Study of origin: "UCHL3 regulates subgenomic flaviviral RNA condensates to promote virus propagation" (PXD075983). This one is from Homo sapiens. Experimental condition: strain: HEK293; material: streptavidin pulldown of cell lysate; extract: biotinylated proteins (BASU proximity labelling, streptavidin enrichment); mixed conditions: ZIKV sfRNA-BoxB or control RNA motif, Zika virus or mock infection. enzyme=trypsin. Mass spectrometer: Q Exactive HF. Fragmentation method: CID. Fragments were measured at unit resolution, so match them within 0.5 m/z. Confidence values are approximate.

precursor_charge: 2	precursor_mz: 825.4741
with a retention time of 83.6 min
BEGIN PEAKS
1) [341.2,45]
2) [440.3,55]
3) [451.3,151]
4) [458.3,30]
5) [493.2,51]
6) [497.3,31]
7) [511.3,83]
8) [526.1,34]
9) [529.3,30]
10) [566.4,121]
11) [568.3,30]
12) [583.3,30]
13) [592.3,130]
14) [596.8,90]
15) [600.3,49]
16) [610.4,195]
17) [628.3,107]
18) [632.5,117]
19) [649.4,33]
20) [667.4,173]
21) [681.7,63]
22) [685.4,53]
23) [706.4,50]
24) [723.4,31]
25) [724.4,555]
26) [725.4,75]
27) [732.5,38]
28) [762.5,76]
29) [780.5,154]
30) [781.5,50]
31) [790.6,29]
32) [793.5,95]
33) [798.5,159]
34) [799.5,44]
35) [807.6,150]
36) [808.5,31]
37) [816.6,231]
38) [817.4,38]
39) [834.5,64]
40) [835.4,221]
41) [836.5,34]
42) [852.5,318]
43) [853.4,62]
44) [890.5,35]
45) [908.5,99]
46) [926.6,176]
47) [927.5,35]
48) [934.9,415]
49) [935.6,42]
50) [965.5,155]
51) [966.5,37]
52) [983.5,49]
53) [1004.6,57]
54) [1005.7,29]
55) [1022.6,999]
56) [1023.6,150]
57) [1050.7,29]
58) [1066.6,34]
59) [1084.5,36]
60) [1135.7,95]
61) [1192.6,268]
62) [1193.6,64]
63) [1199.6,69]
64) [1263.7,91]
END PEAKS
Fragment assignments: y(1) = 451.3 | y(2) = 566.4 | y(3) = 667.4 | y(4) = 724.4 | y(5) = 852.5 | y(6) = 965.5 | y(7) = 1022.6 | y(8) = 1135.7 | y(8)^2 = 568.3 | y(9) = 1192.6 | y(9)^2 = 596.8 | y(10) = 1263.7 | y(10)^2 = 632.5 | y(12)^2 = 732.5 | b(5) = 458.3 | b(7) = 628.3 | b(8) = 685.4 | b(9) = 798.5 | b(10) = 926.6 | b(11) = 983.5 | b(12) = 1084.5 | b(13) = 1199.6 | y(3)-H2O = 649.4 | y(4)-H2O = 706.4 | y(5)-H2O = 834.5 | y(5)-NH3 = 835.4 | y(7)-H2O = 1004.6 | b(5)-H2O = 440.3 | b(6)-H2O = 497.3 | b(7)-H2O = 610.4 | b(9)-H2O = 780.5 | b(10)-H2O = 908.5 | b(12)-H2O = 1066.6 | a(7) = 600.3 | p-H2O^2 = 816.6 | y(4) isotope = 725.4 | b(9)-H2O isotope = 781.5 | b(9) isotope = 799.5 | y(5)-NH3 isotope = 836.5 | y(5) isotope = 853.4 | b(10) isotope = 927.5 | y(7)-H2O isotope = 1005.7 | y(7) isotope = 1023.6 | y(9) isotope = 1193.6
Match: VSTVAGIGIQGTDK(tmtpro), confident, 99%
Theoretical neutral mass: 1648.9320 Da
Share of listed intensity explained: 79%
Bonds covered: 11 of 13
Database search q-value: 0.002
Source protein: NHL repeat-containing protein 2 (NHLRC2, Q8NBF2)
Residues: 311-324
Precursor neutral mass: 1648.934 Da
Residues the ladder does not order: V1-S2, T3-V4